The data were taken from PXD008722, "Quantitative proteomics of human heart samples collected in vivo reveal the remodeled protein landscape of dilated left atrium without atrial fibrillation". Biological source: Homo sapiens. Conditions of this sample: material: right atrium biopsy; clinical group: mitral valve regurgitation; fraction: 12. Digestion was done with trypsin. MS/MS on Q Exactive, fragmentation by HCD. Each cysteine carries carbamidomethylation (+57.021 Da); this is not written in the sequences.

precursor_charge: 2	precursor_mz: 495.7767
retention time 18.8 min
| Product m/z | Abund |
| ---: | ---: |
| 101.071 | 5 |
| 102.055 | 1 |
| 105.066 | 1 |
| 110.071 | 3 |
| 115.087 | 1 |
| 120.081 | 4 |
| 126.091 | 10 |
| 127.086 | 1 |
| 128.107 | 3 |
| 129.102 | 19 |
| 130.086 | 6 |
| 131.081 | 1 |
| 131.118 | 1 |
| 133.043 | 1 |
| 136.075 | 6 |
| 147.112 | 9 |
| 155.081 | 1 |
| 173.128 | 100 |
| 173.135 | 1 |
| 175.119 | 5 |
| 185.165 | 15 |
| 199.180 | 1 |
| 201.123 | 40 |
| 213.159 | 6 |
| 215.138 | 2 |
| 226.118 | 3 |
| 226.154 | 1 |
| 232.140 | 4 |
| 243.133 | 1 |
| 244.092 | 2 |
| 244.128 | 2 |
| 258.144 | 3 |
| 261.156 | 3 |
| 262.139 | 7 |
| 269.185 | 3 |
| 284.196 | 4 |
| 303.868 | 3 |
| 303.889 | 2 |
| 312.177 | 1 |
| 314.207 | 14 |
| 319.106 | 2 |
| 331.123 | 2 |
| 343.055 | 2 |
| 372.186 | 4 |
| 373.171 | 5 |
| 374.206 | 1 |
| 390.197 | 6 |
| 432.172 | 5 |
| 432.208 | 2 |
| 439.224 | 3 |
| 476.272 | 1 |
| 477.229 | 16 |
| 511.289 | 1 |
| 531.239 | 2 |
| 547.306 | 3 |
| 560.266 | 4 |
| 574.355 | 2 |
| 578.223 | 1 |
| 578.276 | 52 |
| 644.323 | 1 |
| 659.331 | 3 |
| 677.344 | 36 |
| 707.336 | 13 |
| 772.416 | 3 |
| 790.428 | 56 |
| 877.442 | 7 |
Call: SILVTSQDK 0.99
Mods: none | Calculated mass: 989.5393 Da | Matched intensity: 78% | Backbone bonds with an ion: 7 of 8 | Precursor neutral mass: 989.539 Da | Order taken from the database: S1-I2
Peaks accounted for: 101.071 immonium Q | 129.102 y1-H2O | 130.086 y1-NH3 | 147.112 y1 | 173.128 a2 | 185.165 internal LV-CO | 201.123 b2 | 213.159 internal LV | 244.092 internal QD | 244.128 y2-H2O | 262.139 y2 | 314.207 b3 | 331.123 internal SQD | 372.186 y3-H2O | 373.171 y3-NH3 | 390.197 y3 | 432.172 internal TSQD | 477.229 y4 | 560.266 y5-H2O | 578.276 y5 | 659.331 y6-H2O | 677.344 y6 | 772.416 y7-H2O | 790.428 y7